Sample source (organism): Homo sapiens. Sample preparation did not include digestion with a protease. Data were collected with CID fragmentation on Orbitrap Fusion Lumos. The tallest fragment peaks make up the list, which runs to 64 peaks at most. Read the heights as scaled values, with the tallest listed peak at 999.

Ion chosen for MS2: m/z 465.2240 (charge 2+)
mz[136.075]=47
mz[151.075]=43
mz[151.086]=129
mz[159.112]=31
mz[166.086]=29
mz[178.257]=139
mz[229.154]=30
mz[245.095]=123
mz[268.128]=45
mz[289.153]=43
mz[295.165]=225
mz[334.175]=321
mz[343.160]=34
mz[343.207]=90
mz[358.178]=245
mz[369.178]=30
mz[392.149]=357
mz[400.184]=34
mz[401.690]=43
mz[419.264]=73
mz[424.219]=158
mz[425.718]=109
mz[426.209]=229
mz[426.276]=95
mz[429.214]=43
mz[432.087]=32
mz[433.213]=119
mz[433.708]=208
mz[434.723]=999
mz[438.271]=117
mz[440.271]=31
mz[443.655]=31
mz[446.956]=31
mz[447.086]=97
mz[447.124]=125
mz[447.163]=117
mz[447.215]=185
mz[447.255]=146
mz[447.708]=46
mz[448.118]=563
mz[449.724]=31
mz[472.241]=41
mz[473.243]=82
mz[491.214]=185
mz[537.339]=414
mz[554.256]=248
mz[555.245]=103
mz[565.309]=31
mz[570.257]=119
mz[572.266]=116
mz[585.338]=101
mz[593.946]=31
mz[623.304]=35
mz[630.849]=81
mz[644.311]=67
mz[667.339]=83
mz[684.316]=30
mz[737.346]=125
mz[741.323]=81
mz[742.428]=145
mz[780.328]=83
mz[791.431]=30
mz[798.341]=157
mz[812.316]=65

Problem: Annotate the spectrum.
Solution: y6 572.266, b2 245.095, b3 358.178, b5 570.257, b7 741.323, b8 798.341, y4-NH3 343.160, y6-H2O 554.256, y7-H2O 667.339, b8-H2O 780.328

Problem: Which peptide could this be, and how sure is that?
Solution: M[+15.9949]PLPDGNGL
P(correct): 99%